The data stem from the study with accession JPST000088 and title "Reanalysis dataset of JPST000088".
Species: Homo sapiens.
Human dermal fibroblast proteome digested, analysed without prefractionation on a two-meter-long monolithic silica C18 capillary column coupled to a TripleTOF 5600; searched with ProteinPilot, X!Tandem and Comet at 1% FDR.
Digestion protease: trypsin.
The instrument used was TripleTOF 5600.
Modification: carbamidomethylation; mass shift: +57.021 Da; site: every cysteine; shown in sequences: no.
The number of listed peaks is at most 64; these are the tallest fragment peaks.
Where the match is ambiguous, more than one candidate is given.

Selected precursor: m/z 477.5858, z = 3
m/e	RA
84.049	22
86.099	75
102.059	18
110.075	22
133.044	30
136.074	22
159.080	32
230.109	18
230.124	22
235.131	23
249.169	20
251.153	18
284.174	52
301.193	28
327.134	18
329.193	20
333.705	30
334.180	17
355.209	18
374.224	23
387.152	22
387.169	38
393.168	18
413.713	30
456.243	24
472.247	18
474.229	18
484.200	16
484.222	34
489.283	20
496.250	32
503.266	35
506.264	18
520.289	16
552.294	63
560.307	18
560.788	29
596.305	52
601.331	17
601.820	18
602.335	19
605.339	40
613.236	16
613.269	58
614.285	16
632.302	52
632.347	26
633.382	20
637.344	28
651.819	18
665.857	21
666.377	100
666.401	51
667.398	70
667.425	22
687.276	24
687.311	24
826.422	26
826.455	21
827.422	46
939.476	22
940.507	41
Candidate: TGAVYLCPLTAHK
Assignment confidence: 0.90
Modifications: only the fixed ones
Calculated mass: 1429.7388 Da
Error: -2.2 ppm
Taxon: Homo sapiens
Stretches of unproven order: T1-G2, V4-L6, P8-T10, H12-K13
Interpreted peaks:
ion	m/z
immonium L/I	86.099
immonium H	110.075
immonium C(cam)	133.044
immonium Y	136.074
b2	159.080
b3	230.109
y2	284.174
y6²⁺	333.705
int AVY	334.180
y3	355.209
y7²⁺	413.713
b5-H2O	474.229
int PLTAH	520.289
y10²⁺	601.331
b6	605.339
y6	666.401
y7	826.422